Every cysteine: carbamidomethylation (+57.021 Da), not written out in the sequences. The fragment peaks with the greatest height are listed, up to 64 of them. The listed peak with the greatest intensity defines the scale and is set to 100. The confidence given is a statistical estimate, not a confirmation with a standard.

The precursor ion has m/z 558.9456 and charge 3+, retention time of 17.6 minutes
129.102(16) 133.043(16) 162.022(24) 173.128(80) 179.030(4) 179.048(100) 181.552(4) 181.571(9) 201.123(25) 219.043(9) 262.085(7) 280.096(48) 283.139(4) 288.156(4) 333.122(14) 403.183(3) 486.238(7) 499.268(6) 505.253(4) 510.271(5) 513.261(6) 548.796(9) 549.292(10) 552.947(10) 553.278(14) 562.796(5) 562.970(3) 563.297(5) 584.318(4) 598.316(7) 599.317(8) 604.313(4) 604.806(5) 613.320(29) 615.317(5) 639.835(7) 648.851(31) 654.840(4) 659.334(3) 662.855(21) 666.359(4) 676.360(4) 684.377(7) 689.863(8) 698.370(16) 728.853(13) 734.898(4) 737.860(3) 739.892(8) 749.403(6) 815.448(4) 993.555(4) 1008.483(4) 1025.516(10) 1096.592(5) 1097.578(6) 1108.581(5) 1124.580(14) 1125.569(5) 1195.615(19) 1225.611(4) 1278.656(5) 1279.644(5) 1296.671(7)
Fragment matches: 179.048 is y1; 173.128 is a2; 280.096 is y2; 613.320 is b11^2; 201.123 is b2; 662.855 is b12^2; 698.370 is b13^2; 133.043 is imm. C(cam); 553.278 is precursor-17^3; 333.122 is y3-18; 728.853 is y13-18^2; 549.292 is b10^2; 552.947 is precursor-18^3; 739.892 is b14-18^2; 689.863 is b13-17^2; 262.085 is y2-18; 513.261 is b5-18; 1097.578 is b10; 510.271 is int PGQQV; 604.806 is b11-17^2; 815.448 is b7; 283.139 is int PGQ; 1225.611 is b11; 288.156 is b3; 604.313 is b11-18^2; 737.860 is y13^2; 403.183 is b4; 659.334 is b6
Likeliest peptide: SISDKQRPGQQVATC (0.99)
Modified residues: only the fixed ones
Theoretical neutral mass: 1673.8155 Da
Precursor error: -0.3 ppm
Intensity explained: 63%
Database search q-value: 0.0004
Taxon: Homo sapiens

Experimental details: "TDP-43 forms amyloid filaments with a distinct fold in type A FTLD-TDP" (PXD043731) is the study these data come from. The sample was prepared from Homo sapiens. The digestion used chymotrypsin. The instrument in this experiment was Orbitrap Eclipse; ions were fragmented by HCD.